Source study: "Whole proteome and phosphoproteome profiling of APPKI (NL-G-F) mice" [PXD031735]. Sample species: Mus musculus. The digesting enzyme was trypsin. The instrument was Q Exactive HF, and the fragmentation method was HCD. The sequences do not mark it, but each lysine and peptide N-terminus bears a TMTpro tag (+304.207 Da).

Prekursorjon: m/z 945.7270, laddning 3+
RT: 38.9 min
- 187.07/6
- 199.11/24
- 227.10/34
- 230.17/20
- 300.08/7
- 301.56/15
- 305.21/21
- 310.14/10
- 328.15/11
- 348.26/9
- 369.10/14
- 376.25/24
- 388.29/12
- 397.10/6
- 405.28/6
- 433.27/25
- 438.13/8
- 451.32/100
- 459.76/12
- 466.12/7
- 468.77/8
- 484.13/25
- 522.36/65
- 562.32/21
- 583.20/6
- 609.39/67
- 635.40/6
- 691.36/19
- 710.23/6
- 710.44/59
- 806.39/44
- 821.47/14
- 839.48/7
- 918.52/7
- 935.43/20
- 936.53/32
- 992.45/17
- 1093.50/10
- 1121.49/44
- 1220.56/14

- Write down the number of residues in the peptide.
  It has 20 residues.

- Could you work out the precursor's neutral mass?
  Applying (m/z − 1.00728) × 3 yields 2834.159 Da.

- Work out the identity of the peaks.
  y1 +K at 451.32, y2 +A at 522.36, y3 +S at 609.39, y4 +T at 710.44, y5 +E at 839.48, y6 +P at 936.53, y6++ at 468.77, b1 +A at 376.25, b2 +G at 433.27, b3 +E at 562.32, b4 +E at 691.36, b5 +D at 806.39, b6 +E at 935.43, b7 +G at 992.45, b8 +E at 1121.49, b9 +V at 1220.56, y5-H2O at 821.47, y6-H2O at 918.52, y6-H2O++ at 459.76, a1 at 348.26, a2 at 405.28, a8 at 1093.50, GE internal at 187.07, PE-CO internal at 199.11, PE internal at 227.10, PET-H2O internal at 310.14, PET internal at 328.15, tag ion at 305.21

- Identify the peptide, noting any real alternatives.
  {"AGEEDEGEVDS[Phospho]DS[Phospho]DPETSAK": "99%"}

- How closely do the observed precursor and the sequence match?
  The calculated m/z comes out at 945.7257, for an error of +1.4 ppm.